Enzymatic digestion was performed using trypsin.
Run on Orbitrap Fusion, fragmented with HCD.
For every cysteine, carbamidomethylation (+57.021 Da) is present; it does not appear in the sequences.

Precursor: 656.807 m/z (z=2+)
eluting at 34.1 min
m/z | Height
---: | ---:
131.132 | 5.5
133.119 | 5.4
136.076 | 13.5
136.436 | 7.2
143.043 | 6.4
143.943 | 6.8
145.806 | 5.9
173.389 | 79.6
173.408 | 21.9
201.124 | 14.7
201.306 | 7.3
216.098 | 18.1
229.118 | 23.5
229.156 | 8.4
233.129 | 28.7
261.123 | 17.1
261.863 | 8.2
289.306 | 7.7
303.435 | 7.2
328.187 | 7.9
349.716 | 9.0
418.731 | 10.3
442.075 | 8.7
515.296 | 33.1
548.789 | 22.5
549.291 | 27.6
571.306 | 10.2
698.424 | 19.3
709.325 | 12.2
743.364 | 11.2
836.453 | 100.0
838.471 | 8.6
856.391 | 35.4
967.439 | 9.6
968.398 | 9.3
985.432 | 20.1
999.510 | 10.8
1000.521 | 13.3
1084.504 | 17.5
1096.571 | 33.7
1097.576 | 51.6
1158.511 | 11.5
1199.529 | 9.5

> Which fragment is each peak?
709.325 (y6), 856.391 (y7), 985.432 (y8), 1084.504 (y9), 1199.529 (y10), 229.118 (b2), 328.187 (b3), 968.398 (y8-NH3), 201.124 (a2)

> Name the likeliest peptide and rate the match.
LDVEFKEFGND
Match probability: 99%
Alternative assignments: nothing close

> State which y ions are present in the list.
y6, y7, y8, y9 and y10.

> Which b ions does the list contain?
b2 and b3.

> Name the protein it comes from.
Heavy metal-binding domain-containing protein (FEAC_28580, A0A0D8FQK1), residues 112 to 122.